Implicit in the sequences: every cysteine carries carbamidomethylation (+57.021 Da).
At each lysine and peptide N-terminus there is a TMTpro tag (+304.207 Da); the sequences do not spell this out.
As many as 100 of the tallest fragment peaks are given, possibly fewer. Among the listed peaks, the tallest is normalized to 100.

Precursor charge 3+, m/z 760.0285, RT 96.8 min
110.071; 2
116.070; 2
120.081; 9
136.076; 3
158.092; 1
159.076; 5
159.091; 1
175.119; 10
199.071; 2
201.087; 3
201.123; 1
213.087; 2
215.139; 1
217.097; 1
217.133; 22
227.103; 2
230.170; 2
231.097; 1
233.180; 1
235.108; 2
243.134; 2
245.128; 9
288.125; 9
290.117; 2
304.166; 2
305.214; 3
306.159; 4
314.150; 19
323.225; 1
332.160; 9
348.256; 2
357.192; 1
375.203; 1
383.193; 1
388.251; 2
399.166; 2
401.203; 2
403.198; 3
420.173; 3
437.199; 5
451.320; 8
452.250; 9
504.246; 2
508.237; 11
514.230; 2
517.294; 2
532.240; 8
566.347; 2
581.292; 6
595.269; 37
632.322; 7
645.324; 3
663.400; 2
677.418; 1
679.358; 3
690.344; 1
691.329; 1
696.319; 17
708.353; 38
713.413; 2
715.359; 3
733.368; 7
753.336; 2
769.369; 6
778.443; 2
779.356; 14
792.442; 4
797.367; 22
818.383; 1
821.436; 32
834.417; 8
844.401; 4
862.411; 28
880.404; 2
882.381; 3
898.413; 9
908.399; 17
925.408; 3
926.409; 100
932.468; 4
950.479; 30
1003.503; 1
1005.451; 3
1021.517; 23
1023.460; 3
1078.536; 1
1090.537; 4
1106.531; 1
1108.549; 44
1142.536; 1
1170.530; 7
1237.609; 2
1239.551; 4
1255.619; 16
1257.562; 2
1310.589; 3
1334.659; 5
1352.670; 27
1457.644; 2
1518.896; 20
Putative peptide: M(+15.99)EDTEPFSAELLSAMMR, almost certain, 99%
Monoisotopic mass: 2277.0652 Da; Intensity explained: 86%; Cleavages seen: 16 of 16; Taxon: Rattus norvegicus; Residues whose order the peaks leave open: none
Matched peaks:
imm F 120.08
y1-NH3 158.09
SA internal 159.08
y1 175.12
AE internal 201.09
LS internal 201.12
TE-H2O internal 213.09
EL-CO internal 215.14
FS-H2O internal 217.10
PF-CO internal 217.13
EP internal 227.10
TE internal 231.10
FS internal 235.11
EL internal 243.13
PF internal 245.13
SAM internal 290.12
intact tag 305.21
y2 306.16
PFS-H2O internal 314.15
PFS internal 332.16
SAEL internal 401.20
PFSA internal 403.20
y3-NH3 420.17
y3 437.20
b1 452.25
y4 508.24
b2-CH4SO 517.29
PFSAE internal 532.24
b2 581.29
y5 595.27
b3-CH4SO 632.32
PFSAEL internal 645.32
y6-H2O 690.34
y6-NH3 691.33
b3 696.32
y6 708.35
b4-CH4SO 733.37
a4 769.37
b4-H2O 779.36
b4 797.37
y7 821.44
b5-CH4SO 862.41
a5 898.41
b5-H2O 908.40
b5 926.41
y8-H2O 932.47
y8 950.48
y9-H2O 1003.50
b6-H2O 1005.45
y9 1021.52
b6 1023.46
y10-H2O 1090.54
b7-CH4SO 1106.53
y10 1108.55
a7 1142.54
b7 1170.53
y11-H2O 1237.61
b8-H2O 1239.55
y11 1255.62
b8 1257.56
b9-H2O 1310.59
y12-H2O 1334.66
y12 1352.67
b10 1457.64

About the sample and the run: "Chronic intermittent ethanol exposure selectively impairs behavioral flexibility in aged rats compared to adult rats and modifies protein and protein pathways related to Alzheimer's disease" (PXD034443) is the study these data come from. Origin (species): Rattus norvegicus. Recorded for this sample: material: hippocampus; time: aged (70 weeks old at start); tmt mix: ethanol gavage and water gavage rats; fraction: 1. Proteins were digested with trypsin. Instrument: Q Exactive HF.